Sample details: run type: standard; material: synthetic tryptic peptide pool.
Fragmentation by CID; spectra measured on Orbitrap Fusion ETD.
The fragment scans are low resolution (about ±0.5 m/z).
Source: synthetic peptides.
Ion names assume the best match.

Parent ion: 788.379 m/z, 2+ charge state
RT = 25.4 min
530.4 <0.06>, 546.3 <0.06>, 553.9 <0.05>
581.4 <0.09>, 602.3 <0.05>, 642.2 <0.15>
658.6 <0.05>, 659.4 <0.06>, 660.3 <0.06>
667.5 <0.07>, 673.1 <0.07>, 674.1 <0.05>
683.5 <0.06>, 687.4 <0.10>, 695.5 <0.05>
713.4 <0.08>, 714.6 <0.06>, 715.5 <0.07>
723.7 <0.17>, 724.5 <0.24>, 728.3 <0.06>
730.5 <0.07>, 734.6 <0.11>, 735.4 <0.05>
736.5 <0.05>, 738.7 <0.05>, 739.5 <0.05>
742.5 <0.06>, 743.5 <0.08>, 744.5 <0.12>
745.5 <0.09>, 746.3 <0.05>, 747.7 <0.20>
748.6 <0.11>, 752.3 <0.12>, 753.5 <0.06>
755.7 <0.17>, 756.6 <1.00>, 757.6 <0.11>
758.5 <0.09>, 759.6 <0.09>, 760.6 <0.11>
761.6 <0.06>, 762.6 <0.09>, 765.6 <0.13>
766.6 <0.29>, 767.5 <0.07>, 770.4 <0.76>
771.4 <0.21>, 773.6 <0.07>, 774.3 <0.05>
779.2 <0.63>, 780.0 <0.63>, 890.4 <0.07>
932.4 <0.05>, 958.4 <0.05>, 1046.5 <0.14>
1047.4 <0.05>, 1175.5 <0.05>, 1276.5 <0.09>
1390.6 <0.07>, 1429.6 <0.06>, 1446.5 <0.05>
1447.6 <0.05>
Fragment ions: 530.4 = b5 | 581.4 = y5 | 728.3 = y6 | 774.3 = b7-NH3 | 779.2 = p-H2O(2+) | 932.4 = y8 | 1046.5 = y9 | 1047.4 = y9+i | 1175.5 = y10 | 1276.5 = y11 | 1390.6 = y12 | 1429.6 = b13
Peptide: GKNTENM(+15.99)GFYGTLK
Confidence in the match: almost certain
Theoretical neutral mass: 1574.7399 Da
Bond coverage: 8 of 13
Observed mass: 1574.743 Da